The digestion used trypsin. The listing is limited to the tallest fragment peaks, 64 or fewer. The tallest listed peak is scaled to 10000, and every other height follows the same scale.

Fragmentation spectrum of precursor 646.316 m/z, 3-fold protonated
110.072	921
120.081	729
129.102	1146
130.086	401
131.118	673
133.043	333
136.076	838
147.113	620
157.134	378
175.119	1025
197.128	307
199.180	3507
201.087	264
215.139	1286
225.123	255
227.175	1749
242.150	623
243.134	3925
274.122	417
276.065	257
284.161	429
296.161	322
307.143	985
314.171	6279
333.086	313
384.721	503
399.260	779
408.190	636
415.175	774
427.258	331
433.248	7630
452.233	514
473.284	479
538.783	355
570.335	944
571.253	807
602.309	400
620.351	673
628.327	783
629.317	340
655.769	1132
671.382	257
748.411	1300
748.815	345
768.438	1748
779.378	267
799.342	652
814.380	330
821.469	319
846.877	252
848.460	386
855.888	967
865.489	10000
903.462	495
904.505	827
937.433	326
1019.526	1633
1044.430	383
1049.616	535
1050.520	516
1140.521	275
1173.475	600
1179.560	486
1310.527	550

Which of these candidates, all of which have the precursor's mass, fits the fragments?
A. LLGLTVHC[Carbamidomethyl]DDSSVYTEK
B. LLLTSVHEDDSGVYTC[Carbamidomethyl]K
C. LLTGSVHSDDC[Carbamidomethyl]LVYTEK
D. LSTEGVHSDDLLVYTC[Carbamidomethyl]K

It is B, LLLTSVHEDDSGVYTC[Carbamidomethyl]K. The number of matched b and y ions is 3 for A, 13 for B, 3 for C and 4 for D.

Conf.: confident, 99%
Ion assignments: a2 = 199.180, b2 = 227.175, y1-18 = 129.102, y11^2 = 655.769, y2 = 307.143, y15^2 = 855.888, H immonium = 110.072, Y immonium = 136.076, y4 = 571.253, y14^2 = 799.342, y3 = 408.190, y1 = 147.113, y10 = 1173.475, y11 = 1310.527, y1-17 = 130.086, y9 = 1044.430, y13^2 = 748.815, C(cam) immonium = 133.043, y7 = 814.380, y15-18^2 = 846.877
Probable second peptide in the scan: LEALPPTPGQLR (2+), giving y1 = 175.119, b2 = 243.134, b3 = 314.171, b4 = 427.258, y4 = 473.284, y5 = 570.335, y6 = 671.382, y7 = 768.438, y8 = 865.489, y10 = 1049.616